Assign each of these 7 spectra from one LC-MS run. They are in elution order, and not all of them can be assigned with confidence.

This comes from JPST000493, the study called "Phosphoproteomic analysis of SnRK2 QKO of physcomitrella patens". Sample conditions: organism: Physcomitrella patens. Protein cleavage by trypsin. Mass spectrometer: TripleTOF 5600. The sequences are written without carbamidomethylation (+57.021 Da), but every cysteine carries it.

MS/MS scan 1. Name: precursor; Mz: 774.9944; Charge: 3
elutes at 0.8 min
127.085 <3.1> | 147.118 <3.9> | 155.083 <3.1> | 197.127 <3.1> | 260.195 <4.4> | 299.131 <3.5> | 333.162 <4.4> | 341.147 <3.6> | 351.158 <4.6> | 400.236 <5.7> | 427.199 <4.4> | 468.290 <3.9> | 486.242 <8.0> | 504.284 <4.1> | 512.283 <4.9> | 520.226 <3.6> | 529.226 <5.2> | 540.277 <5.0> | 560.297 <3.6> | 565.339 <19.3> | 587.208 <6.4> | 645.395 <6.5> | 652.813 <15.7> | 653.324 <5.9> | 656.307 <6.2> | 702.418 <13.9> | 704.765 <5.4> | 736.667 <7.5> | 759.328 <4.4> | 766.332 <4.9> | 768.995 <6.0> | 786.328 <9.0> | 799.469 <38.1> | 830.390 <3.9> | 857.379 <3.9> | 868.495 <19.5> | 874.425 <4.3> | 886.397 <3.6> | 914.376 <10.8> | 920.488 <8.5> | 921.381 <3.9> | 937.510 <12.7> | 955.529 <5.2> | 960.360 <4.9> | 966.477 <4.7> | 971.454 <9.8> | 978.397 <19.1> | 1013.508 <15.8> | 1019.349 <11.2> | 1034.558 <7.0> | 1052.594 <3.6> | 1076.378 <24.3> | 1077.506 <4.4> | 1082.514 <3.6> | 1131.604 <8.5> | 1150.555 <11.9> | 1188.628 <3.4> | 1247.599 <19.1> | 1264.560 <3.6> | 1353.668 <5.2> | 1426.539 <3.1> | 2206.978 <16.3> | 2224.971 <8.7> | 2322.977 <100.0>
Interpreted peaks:
- 260.20: y2 +LK
- 645.40: y7
- 702.42: y8 +G
- 799.47: y9 +P
- 400.24: y9 2+
- 966.48: y10 +S(ph)
- 1150.56: y12 +PS
- 1247.60: y13 +P
- 652.81: y14 2+ +G
- 874.43: y18 2+
- 1019.35: b9
- 1076.38: b10 +G
- 587.21: b11 2+ +P
- 868.50: y10-H3PO4
- 955.53: y11-H3PO4
- 1052.59: y12-H3PO4
- 921.38: b9-H3PO4
- 978.40: b10-H3PO4
- 1426.54: b14-H3PO4
- 769.00: prec-H2O 3+
- 2322.98: prec
Match: S(ph)SSSM(ox)RESAGPPSS(ph)PGGSGALLK, probability 35%; or SS(ph)SSM(ox)RESAGPPSS(ph)PGGSGALLK, probability 25%; or SSS(ph)SM(ox)RESAGPPSS(ph)PGGSGALLK, probability 15%; or SSSS(ph)M(ox)RESAGPPSS(ph)PGGSGALLK, probability 10%

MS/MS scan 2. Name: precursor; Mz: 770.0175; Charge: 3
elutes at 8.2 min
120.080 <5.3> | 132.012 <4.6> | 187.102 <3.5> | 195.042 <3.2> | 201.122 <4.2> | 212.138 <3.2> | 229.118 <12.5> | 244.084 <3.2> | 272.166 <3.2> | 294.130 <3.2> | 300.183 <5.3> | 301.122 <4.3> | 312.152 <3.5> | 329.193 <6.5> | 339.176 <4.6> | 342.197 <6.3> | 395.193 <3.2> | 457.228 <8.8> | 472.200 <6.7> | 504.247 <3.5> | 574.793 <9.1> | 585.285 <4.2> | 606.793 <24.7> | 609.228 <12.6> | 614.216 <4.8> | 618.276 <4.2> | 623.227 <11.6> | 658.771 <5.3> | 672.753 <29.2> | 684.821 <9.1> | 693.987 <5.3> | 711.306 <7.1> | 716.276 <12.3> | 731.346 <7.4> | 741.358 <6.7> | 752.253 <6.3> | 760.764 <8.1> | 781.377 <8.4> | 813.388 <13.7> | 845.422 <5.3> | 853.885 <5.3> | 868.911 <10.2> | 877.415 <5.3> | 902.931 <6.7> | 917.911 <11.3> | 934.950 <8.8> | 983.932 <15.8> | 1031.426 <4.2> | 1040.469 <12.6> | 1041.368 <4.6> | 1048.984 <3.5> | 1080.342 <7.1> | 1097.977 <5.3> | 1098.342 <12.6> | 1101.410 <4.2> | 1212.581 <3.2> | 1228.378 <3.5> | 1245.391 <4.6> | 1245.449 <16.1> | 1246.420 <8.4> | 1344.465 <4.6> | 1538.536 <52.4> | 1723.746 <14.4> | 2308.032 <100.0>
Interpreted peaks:
- 272.17: y2 +PR
- 329.19: y3 +G
- 1212.58: y11
- 606.79: y11 2+
- 1723.75: y16
- 983.93: y18 2+ +DQ
- 1040.47: y19 2+ +I
- 1097.98: y20 2+ +D
- 229.12: b2 +ID
- 342.20: b3 +I
- 457.23: b4 +D
- 585.29: b5 +Q
- 574.79: y11-CH4SO 2+
- 684.82: y13-H3PO4 2+
- 741.36: y14-H3PO4 2+
- 813.39: y16-H3PO4 2+
- 853.89: y16-NH3 2+
- 877.42: y17-H3PO4 2+
- 917.91: y17-NH3 2+
- 934.95: y18-H3PO4 2+
- 1048.98: y20-H3PO4 2+
- 201.12: a2
- 2308.03: prec
- 472.20: int(DIDQ)
Match: IDIDQGSLSS(ph)PRGPSQNM(ox)GPR, probability 80%; or IDIDQGSLS(ph)SPRGPSQNM(ox)GPR, probability 20%

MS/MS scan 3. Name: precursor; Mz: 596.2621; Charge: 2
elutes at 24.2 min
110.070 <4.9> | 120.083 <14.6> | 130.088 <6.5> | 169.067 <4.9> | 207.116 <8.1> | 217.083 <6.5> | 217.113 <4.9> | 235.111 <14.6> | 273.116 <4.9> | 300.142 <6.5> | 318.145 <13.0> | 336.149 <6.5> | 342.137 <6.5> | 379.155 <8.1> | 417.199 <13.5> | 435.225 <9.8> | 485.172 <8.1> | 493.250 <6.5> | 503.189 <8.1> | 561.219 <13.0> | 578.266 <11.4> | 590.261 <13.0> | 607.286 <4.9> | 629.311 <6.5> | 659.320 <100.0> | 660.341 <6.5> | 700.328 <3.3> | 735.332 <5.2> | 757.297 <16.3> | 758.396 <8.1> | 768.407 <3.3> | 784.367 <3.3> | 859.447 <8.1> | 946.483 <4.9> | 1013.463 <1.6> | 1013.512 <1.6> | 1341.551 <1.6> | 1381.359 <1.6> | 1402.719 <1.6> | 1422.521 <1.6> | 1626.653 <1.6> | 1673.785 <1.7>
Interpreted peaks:
- 493.25: y4
- 757.30: y6 +PS(ph)
- 379.16: y6 2+
- 235.11: b2 +FS
- 435.23: b4 +TV
- 659.32: y6-H3PO4
- 758.40: y7-H3PO4
- 859.45: y8-H3PO4
- 946.48: y9-H3PO4
- 318.15: b3-H2O
- 207.12: a2
- 120.08: imm(F)
Match: FSTVPS(ph)FNGR, probability 85%
Modified residues: phosphorylation on S6
Precursor error: -2.1 ppm
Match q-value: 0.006
Order taken from the database: F1-S2, T3-V4, P5-S6, F7-R10

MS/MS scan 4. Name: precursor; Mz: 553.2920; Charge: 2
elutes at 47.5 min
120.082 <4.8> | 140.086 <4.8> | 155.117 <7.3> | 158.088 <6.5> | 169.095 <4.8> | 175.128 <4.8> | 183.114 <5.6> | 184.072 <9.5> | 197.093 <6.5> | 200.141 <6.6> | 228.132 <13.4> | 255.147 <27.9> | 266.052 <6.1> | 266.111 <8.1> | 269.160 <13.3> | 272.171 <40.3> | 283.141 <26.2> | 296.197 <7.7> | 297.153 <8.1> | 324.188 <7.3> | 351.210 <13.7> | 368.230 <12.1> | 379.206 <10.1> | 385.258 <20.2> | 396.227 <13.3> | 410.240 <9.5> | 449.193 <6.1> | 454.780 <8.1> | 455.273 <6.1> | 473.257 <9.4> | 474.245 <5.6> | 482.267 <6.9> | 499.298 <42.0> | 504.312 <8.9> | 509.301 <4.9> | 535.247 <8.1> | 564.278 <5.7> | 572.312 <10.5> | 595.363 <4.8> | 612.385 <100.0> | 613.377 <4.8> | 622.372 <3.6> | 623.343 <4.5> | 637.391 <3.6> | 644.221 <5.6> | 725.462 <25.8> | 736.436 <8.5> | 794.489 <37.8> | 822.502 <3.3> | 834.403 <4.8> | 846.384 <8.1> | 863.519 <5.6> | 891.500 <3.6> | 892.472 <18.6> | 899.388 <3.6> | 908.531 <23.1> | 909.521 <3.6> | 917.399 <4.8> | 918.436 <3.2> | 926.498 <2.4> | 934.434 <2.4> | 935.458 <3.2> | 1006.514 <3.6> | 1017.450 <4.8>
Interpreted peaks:
- 272.17: y2 +PR
- 385.26: y3 +L
- 499.30: y4 +N
- 612.39: y5 +L
- 725.46: y6 +I
- 892.47: y7 +S(ph)
- 1006.51: y8 +N
- 834.40: b7
- 255.15: y2-NH3
- 368.23: y3-NH3
- 482.27: y4-NH3
- 595.36: y5-NH3
- 794.49: y7-H3PO4
- 908.53: y8-H3PO4
- 197.09: b2-NH3
- 283.14: b3-H3PO4
- 396.23: b4-H3PO4
- 509.30: b5-H3PO4
- 623.34: b6-H3PO4
- 736.44: b7-H3PO4
- 504.31: prec-H3PO4 2+
- 200.14: int(LN-CO)
- 228.13: int(LN)
Match: VNS(ph)ILNLPR, probability 50%; or VNS(ph)LLNLPR, probability 50%

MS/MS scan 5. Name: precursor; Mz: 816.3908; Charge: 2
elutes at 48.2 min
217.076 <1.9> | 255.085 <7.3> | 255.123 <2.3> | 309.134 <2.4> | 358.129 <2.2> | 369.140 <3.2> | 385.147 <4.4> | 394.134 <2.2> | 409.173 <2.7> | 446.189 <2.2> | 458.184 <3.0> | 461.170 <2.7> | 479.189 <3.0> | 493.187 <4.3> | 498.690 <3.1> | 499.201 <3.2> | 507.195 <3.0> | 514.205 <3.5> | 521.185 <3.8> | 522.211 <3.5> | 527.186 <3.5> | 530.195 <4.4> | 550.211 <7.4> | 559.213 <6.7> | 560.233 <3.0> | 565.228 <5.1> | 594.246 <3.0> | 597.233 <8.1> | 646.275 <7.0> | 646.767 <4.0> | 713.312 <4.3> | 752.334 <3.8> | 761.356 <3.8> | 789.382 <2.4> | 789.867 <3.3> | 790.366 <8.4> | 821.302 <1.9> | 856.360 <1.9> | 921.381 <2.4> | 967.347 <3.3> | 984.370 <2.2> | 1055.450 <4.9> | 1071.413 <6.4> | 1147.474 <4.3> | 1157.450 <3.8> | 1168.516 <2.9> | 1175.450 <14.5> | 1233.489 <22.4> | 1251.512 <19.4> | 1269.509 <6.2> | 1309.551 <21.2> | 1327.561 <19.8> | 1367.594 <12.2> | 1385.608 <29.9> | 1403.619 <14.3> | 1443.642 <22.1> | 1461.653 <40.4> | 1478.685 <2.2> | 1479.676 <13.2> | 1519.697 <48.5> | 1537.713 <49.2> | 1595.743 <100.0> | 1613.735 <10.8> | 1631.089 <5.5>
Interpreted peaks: nothing assigned
Match: no reliable match

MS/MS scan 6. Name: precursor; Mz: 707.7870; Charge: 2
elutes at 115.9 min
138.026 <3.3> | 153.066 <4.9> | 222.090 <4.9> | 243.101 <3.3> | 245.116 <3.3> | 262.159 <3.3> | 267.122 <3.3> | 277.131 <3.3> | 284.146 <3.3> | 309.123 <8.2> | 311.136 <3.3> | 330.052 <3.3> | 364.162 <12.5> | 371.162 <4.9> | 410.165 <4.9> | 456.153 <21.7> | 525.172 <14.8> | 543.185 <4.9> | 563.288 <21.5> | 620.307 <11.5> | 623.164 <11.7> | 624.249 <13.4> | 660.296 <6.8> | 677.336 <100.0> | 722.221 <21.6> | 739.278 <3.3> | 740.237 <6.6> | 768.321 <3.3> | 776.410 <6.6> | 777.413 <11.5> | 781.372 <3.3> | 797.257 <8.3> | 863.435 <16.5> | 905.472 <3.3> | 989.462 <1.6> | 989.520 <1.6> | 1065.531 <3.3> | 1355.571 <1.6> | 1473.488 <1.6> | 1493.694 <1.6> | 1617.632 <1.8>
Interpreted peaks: nothing assigned
Match: unknown

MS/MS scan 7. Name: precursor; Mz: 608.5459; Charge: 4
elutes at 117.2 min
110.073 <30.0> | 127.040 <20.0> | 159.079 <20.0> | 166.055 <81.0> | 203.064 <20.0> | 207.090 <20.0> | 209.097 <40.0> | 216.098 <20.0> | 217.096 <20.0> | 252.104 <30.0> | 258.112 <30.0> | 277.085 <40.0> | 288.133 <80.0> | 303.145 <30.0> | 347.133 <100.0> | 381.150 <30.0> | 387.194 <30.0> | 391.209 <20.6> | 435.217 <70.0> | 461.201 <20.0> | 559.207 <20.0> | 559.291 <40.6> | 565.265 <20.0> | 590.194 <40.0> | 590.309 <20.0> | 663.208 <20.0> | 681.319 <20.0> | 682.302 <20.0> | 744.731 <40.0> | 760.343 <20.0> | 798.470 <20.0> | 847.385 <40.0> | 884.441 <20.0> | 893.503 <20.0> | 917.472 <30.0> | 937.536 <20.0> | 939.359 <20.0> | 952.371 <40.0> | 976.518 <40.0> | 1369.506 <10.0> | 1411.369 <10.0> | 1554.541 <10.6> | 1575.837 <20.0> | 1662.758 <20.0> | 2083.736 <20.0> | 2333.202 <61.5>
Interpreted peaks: nothing assigned
Match: unidentified